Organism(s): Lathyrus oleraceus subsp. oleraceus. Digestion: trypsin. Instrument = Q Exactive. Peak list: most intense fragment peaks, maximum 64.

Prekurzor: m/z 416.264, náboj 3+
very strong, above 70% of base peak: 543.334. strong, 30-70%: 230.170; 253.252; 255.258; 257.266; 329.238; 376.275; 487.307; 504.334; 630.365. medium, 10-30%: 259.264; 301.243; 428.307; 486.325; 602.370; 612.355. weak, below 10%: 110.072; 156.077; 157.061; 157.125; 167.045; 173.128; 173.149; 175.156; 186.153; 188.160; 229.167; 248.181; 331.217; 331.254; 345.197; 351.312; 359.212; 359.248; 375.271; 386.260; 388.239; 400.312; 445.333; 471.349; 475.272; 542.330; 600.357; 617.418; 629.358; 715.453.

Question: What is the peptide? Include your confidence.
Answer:
1. [TMT6plex]-VVDSLQK[TMT6plex], 99%

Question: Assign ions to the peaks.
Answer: 230.170 (cleaved tag) | 301.243 (a1) | 329.238 (b1) | 359.248 (y1-NH3) | 376.275 (y1) | 400.312 (a2) | 428.307 (b2) | 486.325 (y2-H2O) | 487.307 (y2-NH3) | 504.334 (y2) | 543.334 (b3) | 602.370 (a4) | 612.355 (b4-H2O) | 617.418 (y3) | 630.365 (b4)

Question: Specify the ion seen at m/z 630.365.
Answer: That peak, m/z 630.365, is b4: the first 4 residues (VVDS), charge 1+.